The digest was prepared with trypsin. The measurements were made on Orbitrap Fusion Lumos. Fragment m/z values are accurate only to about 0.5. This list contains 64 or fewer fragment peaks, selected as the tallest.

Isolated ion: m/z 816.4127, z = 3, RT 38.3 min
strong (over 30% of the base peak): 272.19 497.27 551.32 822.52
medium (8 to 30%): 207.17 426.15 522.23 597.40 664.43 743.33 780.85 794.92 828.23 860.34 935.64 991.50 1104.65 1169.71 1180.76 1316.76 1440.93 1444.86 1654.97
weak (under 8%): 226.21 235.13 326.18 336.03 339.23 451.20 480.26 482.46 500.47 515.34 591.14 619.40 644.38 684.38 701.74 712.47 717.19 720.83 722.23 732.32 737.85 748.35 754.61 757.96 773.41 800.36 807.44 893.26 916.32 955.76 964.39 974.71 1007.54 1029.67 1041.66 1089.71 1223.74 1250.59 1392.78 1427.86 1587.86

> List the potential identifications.
1. AYGDDPLQFGADYVIPKPLDPR (prob. 99%)

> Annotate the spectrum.
272.19	y2
500.47	y4
597.40	y5
822.52	y7
935.64	y8
1440.93	y13
720.83	y13^2+
1587.86	y14
794.92	y14^2+
235.13	b2
522.23	b5
619.40	b6
732.32	b7
860.34	b8
1007.54	b9
1250.59	b12
974.71	b18^2+
1180.76	y10-NH3
207.17	a2

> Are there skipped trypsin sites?
None were missed.